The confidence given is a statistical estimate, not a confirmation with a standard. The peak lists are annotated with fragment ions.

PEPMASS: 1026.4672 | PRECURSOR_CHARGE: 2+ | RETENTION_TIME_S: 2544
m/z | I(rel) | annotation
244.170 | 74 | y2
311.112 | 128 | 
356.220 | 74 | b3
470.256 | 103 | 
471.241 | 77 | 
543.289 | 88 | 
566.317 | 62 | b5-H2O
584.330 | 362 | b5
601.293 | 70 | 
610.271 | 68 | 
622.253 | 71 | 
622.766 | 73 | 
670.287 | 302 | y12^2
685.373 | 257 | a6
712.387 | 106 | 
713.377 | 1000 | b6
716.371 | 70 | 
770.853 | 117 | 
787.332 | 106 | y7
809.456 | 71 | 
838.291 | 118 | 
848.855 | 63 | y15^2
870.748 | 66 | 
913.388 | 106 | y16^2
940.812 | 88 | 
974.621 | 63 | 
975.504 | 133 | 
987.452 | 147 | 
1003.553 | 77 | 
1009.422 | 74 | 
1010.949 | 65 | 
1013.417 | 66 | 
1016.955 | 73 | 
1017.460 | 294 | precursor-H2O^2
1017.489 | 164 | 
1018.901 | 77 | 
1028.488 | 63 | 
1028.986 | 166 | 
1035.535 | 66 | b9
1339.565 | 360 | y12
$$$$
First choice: LLELDQ[+0.9840]PPQDDEDPDSPK, probability 70%
Precursor neutral mass: 2050.920 Da

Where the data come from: Sample origin: Bos taurus. Conditions of this sample: material: feces; setting: rewilded free-ranging herd, forest and coastal foraging; extract: microbial cell protein, in-gel tryptic digest. Proteins were subjected to digestion with trypsin. MS instrument: timsTOF Pro.